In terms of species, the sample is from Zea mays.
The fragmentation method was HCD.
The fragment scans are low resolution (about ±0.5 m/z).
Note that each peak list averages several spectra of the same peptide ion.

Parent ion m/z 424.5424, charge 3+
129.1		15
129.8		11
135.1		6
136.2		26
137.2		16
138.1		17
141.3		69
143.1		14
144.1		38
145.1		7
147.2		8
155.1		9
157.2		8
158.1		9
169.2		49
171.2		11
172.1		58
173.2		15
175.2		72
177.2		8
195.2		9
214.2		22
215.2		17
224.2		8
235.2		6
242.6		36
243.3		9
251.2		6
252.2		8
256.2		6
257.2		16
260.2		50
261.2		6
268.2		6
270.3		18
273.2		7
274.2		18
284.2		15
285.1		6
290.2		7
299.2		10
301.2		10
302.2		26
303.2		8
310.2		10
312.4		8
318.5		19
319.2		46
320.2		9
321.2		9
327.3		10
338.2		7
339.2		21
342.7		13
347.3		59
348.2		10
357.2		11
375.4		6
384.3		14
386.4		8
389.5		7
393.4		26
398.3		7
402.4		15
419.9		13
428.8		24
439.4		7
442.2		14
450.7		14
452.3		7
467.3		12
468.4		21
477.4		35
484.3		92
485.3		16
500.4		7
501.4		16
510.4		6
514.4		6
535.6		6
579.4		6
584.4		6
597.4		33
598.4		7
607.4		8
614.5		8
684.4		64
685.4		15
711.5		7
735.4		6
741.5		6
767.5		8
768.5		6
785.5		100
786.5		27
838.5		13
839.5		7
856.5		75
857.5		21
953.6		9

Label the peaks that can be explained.
175.2 is y1 +R; 290.2 is y2 +D; 347.3 is y3 +G; 484.3 is y4 +H; 597.4 is y5 +I; 299.2 is y5++; 684.4 is y6 +S; 342.7 is y6++; 785.5 is y7 +T; 393.4 is y7++; 856.5 is y8 +A; 428.8 is y8++; 953.6 is y9 +P; 477.4 is y9++; 172.1 is b2 +NG; 319.2 is b3 +F; 338.2 is b7++; 157.2 is y1-H2O; 273.2 is y2-NH3; 467.3 is y4-NH3; 155.1 is b2-NH3; 301.2 is b3-H2O; 302.2 is b3-NH3; 398.3 is b4-H2O; 144.1 is a2; 485.3 is y4 13C; 598.4 is y5 13C; 685.4 is y6 13C; 786.5 is y7 13C; 857.5 is y8 13C

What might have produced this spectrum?
NGFPATSIHGDR
Assignment confidence: very strong
Next best: n/a

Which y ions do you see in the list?
y1, y2, y3, y4, y5, y6, y7, y8 and y9.

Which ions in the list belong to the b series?
b2, b3 and b7.

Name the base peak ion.
m/z 785.5 corresponds to y7, i.e. the last 7 residues (TSIHGDR), charge 1+.